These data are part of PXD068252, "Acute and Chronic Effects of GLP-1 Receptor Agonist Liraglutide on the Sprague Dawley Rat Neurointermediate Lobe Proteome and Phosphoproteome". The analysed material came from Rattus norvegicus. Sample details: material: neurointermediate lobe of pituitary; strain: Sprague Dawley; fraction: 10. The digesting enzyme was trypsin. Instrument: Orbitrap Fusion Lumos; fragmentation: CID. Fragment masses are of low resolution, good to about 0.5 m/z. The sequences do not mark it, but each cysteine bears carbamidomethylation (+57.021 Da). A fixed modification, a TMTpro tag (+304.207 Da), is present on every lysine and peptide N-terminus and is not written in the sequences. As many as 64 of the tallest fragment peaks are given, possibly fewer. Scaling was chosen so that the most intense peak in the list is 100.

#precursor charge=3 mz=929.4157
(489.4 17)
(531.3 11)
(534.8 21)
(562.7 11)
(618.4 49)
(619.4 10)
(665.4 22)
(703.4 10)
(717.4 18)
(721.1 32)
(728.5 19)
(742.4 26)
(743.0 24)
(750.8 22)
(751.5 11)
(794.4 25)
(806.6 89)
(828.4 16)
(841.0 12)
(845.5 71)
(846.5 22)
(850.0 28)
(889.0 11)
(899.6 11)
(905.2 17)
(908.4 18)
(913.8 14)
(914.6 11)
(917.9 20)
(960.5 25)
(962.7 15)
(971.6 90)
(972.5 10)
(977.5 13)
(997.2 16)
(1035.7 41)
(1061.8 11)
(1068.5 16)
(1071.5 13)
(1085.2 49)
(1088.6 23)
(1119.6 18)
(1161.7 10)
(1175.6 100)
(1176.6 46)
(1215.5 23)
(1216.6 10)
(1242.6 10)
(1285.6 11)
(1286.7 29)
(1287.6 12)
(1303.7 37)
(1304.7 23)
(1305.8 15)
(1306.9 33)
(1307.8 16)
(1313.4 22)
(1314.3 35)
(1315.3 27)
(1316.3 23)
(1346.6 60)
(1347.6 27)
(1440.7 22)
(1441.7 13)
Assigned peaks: y4 at 531.3; y5 +S at 618.4; y6 +V at 717.4; y7 +Q at 845.5; y8 +D at 960.5; y9 +Q at 1088.6; y10 +S at 1175.6; y11 +Q at 1303.7; y12 +H at 1440.7; y12²⁺ at 721.1; y16²⁺ at 997.2; y17²⁺ +E at 1061.8; y19²⁺ +AE at 1161.7; b3 +CAE at 665.4; b4 +E at 794.4; b5 +N at 908.4; b6 +C at 1068.5; b7 +F at 1215.5; b8 +M at 1346.6; b9²⁺ +H at 742.4; b10²⁺ +Q at 806.6; b11²⁺ +S at 850.0; b13²⁺ +QD at 971.6; b14²⁺ +Q at 1035.7; b15²⁺ +V at 1085.2; b19²⁺ at 1306.9; y7-NH3 at 828.4; y9-NH3 at 1071.5; y11-NH3 at 1286.7; b11-H2O²⁺ at 841.0; b16-H2O²⁺ at 1119.6; y5 M+1 at 619.4; y7 M+1 at 846.5; y10 M+1 at 1176.6; b7 M+1 at 1216.6; y11-NH3 M+1 at 1287.6; y11 M+1 at 1304.7; b8 M+1 at 1347.6; y12 M+1 at 1441.7
First choice: CAEENCFMHQSQDQVSLNER (99%)
Modified residues: only the fixed ones | Calculated monoisotopic mass: 2785.2179 Da | Explained intensity: 74% | Bond coverage: 16 of 19 | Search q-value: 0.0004 | Protein: Complement C3 (C3, P01026) | Protein positions: 1513-1532 | Organism: Rattus norvegicus | Precursor neutral mass: 2785.225 Da | Residues the ladder does not order: A2-E3, L17-E19